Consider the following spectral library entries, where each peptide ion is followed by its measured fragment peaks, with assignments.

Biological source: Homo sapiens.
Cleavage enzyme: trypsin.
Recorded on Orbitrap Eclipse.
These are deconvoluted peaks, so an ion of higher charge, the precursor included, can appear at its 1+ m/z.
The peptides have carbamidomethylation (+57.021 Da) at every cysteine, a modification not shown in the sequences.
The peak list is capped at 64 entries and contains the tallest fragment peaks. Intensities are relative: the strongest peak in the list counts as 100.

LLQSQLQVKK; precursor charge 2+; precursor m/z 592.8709
355.068; 100
285.009; 15
299.061; 14
239.094; 11
958.551; 6 (y8)
830.498; 6 (y7)
415.035; 4
199.180; 4 (a2)
418.993; 4
941.541; 4 (y8-NH3)
221.084; 4
941.527; 3
1071.640; 3 (y9)
373.079; 3
479.784; 3 (y8^2)
400.983; 2
281.050; 2
227.175; 2 (b2)
344.974; 2
149.045; 2
275.207; 2 (y2)
719.866; 2
470.781; 1 (y8-H2O^2)
719.372; 1
615.414; 1 (y5)
167.055; 1
268.978; 1
371.099; 1
225.042; 1
181.647; 1
ID confidence: high, 99%

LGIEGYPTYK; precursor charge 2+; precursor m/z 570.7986
857.401; 100 (y7)
728.360; 79 (y6)
1027.507; 62 (y9)
508.275; 57 (y4)
839.391; 19 (y7-H2O)
171.112; 16 (b2)
970.486; 14 (y8)
284.196; 12 (b3)
243.133; 11 (int. IE)
143.117; 11 (a2)
671.340; 10 (y5)
310.175; 9 (y2)
490.266; 7 (y4-H2O)
215.138; 7 (int. IE-CO)
300.154; 6 (int. GIE)
385.247; 5 (a4)
360.530; 5
147.112; 4 (y1)
713.420; 4
1122.577; 4
413.239; 3 (b4)
136.075; 3 (imm. Y)
485.746; 3 (y8^2)
826.503; 3
201.086; 3
411.224; 3 (y3)
129.101; 3 (y1-H2O)
314.170; 3
239.173; 3
520.237; 3
230.113; 3
199.106; 2 (int. PT)
492.242; 2
178.052; 2
380.181; 2
344.158; 2 (int. YPT-H2O)
271.146; 2
1009.497; 2 (y9-H2O)
362.171; 2 (int. YPT)
173.091; 2
130.085; 2 (y1-NH3)
270.141; 2
486.299; 2
564.244; 2
350.135; 2 (int. EGY)
605.328; 2
357.178; 2 (int. GIEG)
530.752; 2
199.180; 2
502.223; 2
256.199; 2 (a3)
709.628; 2
210.025; 2
939.588; 1
534.270; 1
318.059; 1
554.260; 1
138.053; 1
582.254; 1
463.224; 1
882.448; 1
640.007; 1
255.013; 1
175.118; 1
ID confidence: high, 99%

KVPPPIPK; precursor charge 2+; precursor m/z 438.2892
551.357; 100 (y5)
129.103; 89 (y1-H2O)
454.304; 40 (y4)
147.113; 27 (y1)
175.119; 18
157.134; 16
635.318; 15
563.299; 15
120.081; 15
764.361; 14
197.128; 13
169.134; 13
136.075; 13
113.108; 12
435.238; 12
499.295; 12
215.140; 11
141.102; 11
434.214; 10
130.087; 10 (y1-NH3)
546.272; 10
357.250; 9 (y3)
506.273; 9
337.716; 8
101.071; 8
763.387; 8
533.343; 8
244.166; 8 (y2)
405.252; 8 (b4-NH3)
195.113; 8
129.112; 8
679.461; 8
210.026; 7
110.072; 7
288.204; 7
483.271; 7
390.165; 7
692.460; 7
173.129; 7
326.207; 7
320.988; 6
141.139; 6
410.763; 6
267.500; 6
155.082; 6
236.150; 6
203.070; 6
129.066; 5
148.258; 5
131.653; 4
116.226; 4
100.484; 3
ID confidence: fairly high, 95%